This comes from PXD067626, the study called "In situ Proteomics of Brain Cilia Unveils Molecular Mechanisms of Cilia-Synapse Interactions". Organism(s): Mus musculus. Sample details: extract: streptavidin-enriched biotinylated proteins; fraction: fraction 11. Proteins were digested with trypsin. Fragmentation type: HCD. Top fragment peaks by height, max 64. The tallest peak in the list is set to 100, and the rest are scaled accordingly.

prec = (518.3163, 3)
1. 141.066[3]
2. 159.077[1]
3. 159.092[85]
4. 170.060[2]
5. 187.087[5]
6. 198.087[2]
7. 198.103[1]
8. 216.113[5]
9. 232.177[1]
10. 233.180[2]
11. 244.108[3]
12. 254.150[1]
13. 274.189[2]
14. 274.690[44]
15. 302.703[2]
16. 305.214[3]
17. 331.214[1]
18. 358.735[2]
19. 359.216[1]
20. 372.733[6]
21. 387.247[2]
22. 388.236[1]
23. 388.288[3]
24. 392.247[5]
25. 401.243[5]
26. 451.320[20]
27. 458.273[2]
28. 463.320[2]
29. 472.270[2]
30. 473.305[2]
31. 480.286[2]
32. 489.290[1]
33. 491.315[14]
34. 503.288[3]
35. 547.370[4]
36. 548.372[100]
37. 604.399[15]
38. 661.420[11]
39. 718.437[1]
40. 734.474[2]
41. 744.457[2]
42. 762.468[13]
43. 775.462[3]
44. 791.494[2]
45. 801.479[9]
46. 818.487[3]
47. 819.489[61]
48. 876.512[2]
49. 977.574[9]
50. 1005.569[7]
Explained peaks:
ion	m/z
y(1)	451.320
y(2)	548.372
y(2)²⁺	274.690
b(1)	392.247
b(2)	491.315
b(3)	604.399
b(4)	661.420
b(5)	762.468
b(6)	819.489
b(7)	1005.569
y(3)-NH3²⁺	359.216
b(2)-H2O	473.305
b(5)-H2O	744.457
b(6)-H2O	801.479
a(2)	463.320
a(5)	734.474
a(6)	791.494
a(7)	977.574
int(GT-H2O)	141.066
int(GT)	159.077
int(GW-CO)	216.113
int(GW)	244.108
imm W	159.092
cleaved tag	305.214
Call: (tmtpro)-SVLGTGWPK(tmtpro) [0.99]
Molecular formula: C60[13C]14H119N13[15N]4O18
Monoisotopic mass: 1551.9270 Da
Mass error: +0.0 ppm
Share of listed intensity explained: 87%
Protein: HECT domain E3 ubiquitin protein ligase 4 (Hectd4, E9Q2E4)
Location: 1138-1146
Organism: Mus musculus
Order taken from the database: none